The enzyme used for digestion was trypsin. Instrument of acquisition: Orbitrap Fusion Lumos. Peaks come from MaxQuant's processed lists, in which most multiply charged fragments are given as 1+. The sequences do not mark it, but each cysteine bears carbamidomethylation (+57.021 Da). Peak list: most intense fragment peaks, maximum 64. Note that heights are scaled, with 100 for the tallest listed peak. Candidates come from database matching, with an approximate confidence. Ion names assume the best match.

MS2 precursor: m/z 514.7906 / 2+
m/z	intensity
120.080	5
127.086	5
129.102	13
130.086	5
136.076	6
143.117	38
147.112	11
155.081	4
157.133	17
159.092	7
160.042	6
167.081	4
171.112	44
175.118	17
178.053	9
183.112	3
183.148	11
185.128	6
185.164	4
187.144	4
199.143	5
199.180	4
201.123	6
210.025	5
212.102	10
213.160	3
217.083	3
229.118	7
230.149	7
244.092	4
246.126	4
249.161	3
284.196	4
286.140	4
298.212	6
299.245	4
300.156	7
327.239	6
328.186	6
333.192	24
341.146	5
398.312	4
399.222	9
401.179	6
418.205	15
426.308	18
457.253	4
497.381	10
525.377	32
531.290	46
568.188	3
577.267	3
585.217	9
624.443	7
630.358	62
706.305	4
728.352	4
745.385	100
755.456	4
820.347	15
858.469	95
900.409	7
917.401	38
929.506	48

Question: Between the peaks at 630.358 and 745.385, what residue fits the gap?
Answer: Taking the difference yields 115.027, in agreement with aspartate (D), residue mass 115.027.

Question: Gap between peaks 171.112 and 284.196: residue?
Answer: The interval measures 113.084 and matches leucine or isoleucine (L/I), residue mass 113.084.

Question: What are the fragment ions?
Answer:
y1: 175.118
y3: 418.205
y4: 531.290
y5: 630.358
y6: 745.385
y7: 858.469
y8: 929.506
b2: 171.112
b3: 284.196
b4: 399.222
y3-NH3: 401.179
y6-NH3: 728.352
a2: 143.117
int. AL-CO: 157.133
int. AL: 185.128
int. VL-CO: 185.164
int. LD-CO: 201.123
int. VL: 213.160
int. LD: 229.118
int. NE: 244.092
int. ALD: 300.156
int. LDV: 328.186

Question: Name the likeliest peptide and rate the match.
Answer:
#1 VALDVLNER (confidence 99%)